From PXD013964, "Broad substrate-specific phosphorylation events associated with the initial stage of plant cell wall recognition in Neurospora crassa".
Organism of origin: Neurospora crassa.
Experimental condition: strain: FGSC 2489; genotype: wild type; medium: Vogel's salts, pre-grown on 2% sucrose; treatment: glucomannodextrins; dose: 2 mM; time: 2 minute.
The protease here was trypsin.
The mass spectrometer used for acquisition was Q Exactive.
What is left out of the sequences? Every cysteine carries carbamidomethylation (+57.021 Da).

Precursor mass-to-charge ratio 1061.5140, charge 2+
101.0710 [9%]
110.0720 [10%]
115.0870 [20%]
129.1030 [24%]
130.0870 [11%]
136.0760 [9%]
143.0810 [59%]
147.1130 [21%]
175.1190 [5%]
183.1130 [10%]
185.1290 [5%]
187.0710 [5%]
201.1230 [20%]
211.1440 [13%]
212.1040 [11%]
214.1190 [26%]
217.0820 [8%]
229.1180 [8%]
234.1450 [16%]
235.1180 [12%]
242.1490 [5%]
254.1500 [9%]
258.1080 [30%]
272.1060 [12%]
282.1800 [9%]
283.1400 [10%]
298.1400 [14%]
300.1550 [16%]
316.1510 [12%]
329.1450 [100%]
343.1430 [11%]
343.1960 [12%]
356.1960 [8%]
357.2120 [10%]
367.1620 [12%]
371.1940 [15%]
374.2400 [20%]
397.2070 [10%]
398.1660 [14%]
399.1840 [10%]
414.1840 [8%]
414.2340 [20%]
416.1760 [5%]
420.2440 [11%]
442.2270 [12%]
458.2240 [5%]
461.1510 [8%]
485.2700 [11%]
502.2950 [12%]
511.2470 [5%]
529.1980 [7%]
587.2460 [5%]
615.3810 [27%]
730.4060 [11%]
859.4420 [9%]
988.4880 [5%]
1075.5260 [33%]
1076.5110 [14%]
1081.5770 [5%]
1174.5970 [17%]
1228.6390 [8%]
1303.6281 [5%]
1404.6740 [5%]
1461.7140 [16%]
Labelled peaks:
329.1450 b4
143.0810 b2
1075.5260 y9
258.1080 internal-AAD
615.3810 y5
214.1190 b3
129.1030 y1-18
147.1130 y1
414.2340 a5
201.1230 internal-IS
115.0870 a2
374.2400 y3
1174.5970 y10
1461.7140 y13
300.1550 internal-ADI
371.1940 internal-AADI
298.1400 internal-DIS-18
502.2950 y4
442.2270 b5
316.1510 internal-DIS
730.4060 y6
130.0870 y1-17
485.2700 y4-17
357.2120 y3-17
183.1130 internal-IS-18
101.0710 Q immonium
859.4420 y7
217.0820 internal-SE
461.1510 internal-SEED
229.1180 internal-DI
988.4880 y8
1404.6740 y12
511.2470 b6-18
187.0710 internal-AD
242.1490 internal-LQ
1303.6281 y11
Candidate sequences:
- AAADISMGTEVSEEDLQNIK at M+1: strong, 90%
Calculated mass: 2119.9943 Da
Observed mass: 2121.013 Da (M+1 peak)